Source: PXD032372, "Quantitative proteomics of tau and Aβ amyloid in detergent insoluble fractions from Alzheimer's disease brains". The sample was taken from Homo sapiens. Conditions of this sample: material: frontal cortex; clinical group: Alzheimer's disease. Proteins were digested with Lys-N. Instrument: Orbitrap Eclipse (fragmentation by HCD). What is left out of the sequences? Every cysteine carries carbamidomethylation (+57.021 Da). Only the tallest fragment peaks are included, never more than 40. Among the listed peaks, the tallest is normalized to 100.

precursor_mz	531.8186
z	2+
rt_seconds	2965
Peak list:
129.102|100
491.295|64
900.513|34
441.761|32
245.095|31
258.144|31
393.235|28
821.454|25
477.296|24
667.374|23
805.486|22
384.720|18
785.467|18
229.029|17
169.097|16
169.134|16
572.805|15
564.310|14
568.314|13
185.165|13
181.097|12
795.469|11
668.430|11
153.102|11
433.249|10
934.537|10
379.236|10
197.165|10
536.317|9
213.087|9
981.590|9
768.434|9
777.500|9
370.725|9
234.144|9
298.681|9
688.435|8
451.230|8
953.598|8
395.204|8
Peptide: KLLDVVHPAA (90%)
Modifications: none | Chemical formula: C49H83N13O13 | Precursor error: -0.6 ppm | Share of listed intensity explained: 16% | Backbone bonds with an ion: 4 of 9 | Organism: Homo sapiens | Neutral mass: 1061.623 Da | Order taken from the database: L3-V6, P8-A10
Annotated peaks: [(258.144, "y3"), (395.204, "y4"), (821.454, "y8"), (934.537, "y9"), (668.430, "b6"), (805.486, "b7"), (777.500, "a7")]